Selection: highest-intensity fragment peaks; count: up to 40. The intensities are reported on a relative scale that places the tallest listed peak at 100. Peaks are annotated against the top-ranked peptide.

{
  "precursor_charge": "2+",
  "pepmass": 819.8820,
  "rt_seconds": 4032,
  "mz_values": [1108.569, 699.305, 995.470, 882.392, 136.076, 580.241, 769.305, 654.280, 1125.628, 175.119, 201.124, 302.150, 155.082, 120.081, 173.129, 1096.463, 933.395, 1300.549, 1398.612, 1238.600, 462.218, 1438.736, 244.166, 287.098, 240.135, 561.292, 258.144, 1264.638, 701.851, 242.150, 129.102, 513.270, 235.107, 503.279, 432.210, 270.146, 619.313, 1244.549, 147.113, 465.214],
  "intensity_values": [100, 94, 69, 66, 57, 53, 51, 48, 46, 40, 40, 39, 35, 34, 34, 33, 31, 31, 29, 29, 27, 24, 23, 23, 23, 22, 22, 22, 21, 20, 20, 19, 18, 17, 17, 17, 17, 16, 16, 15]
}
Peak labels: 147.113: y1 +K, 462.218: y4 +GEE, 561.292: y5 +V, 933.395: y8 +DPC[Carbamidomethyl], 1096.463: y9 +Y, 1300.549: y11 +GF, 699.305: y12++ +P, 242.150: b3 +AGL, 129.102: y1-H2O, 258.144: y2-H2O, 302.150: PGF internal, 465.214: PGFY internal, 580.241: PGFYD internal, 120.081: imm(F), 136.076: imm(Y)
Best hit: AGLPGFYDPC[Carbamidomethyl]VGEEK, 99%
Modifications: carbamidomethylation on C10
Chemical formula: C73H107N17O24S
Theoretical neutral mass: 1637.7396 Da
Error: +6.0 ppm
Cleavages seen: 7 of 14
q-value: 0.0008
Measured neutral mass: 1637.749 Da
Stretches of unproven order: A1-L3, G5-F6, D8-C10, G12-E14

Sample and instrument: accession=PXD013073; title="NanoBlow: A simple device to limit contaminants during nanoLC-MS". The biological material was derived from Mus musculus. Recorded for this sample: material: brain tryptic digest; dose: 100 ng peptide injected. Cleavage enzyme: trypsin. Mass spectrometer Q Exactive, fragmentation HCD.